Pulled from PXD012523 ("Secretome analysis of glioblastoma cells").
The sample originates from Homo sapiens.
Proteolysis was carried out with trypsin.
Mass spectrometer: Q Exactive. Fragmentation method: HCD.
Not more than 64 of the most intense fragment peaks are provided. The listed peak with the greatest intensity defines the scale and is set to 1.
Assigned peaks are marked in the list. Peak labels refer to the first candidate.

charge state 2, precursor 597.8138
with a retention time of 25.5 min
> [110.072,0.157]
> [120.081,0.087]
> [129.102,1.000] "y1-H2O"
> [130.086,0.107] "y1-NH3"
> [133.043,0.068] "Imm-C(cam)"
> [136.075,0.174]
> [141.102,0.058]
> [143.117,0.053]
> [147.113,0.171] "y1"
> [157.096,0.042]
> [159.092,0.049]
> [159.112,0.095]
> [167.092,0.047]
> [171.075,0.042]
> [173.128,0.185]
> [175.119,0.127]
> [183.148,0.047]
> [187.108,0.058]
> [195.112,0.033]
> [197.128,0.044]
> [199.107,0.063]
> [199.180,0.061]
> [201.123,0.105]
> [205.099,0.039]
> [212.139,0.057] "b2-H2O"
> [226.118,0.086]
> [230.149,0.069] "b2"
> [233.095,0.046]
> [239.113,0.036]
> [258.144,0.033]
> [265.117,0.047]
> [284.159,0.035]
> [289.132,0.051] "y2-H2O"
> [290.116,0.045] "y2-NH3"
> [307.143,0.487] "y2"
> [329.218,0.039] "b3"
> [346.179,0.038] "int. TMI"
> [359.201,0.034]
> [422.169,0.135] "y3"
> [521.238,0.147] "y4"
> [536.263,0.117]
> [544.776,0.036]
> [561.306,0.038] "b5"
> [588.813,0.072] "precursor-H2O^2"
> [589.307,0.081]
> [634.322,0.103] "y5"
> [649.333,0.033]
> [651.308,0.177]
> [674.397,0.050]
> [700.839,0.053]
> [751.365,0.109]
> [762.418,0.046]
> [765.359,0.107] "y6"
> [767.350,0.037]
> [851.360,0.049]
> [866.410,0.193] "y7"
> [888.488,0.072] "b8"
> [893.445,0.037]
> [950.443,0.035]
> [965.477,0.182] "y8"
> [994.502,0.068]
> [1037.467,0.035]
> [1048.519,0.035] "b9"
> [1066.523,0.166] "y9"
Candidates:
1. KTVTMIVDC[+57.0215]K: high, 99%
Mods: carbamidomethylation on C9
Precursor mass error: -1.5 ppm
Protein match: Collagen alpha-1(XI) chain (COL11A1, P12107)
Organism: Homo sapiens